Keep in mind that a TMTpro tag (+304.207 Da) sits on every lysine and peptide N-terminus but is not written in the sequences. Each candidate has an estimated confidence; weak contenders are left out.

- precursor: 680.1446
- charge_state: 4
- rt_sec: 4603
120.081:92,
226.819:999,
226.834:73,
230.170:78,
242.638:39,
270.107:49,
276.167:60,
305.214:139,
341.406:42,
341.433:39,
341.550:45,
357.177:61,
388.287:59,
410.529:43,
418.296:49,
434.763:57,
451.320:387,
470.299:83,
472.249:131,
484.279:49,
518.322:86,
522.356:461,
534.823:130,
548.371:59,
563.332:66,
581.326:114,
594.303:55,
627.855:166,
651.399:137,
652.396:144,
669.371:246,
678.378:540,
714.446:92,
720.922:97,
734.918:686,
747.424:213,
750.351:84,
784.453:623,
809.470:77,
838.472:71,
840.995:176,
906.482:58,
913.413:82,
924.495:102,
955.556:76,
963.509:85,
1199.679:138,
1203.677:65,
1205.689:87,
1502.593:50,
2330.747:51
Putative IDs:
1. MAKEGETLVLLDGTEAK (confidence 99%)
Modifications: only the fixed ones
Chemical formula: C101[13C]21H208N22[15N]6O37S
Monoisotopic mass: 2716.5503 Da
Intensity explained: 53%
Cleavages seen: 13 of 16
Measured neutral mass: 2716.549 Da
Residues whose order the peaks leave open: M1-K3, G13-T14
Fragment ions: 305.214 -> whole tag, 451.320 -> y1, 470.299 -> b3²⁺, 522.356 -> y2, 534.823 -> b4²⁺, 563.332 -> b5²⁺, 627.855 -> b6²⁺, 651.399 -> y3, 669.371 -> b7-H2O²⁺, 678.378 -> b7²⁺, 734.918 -> b8²⁺, 784.453 -> b9²⁺, 809.470 -> y5, 840.995 -> b10²⁺, 906.482 -> y6-H2O, 924.495 -> y6

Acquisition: Protease used: trypsin. The instrument used was Orbitrap Fusion Lumos.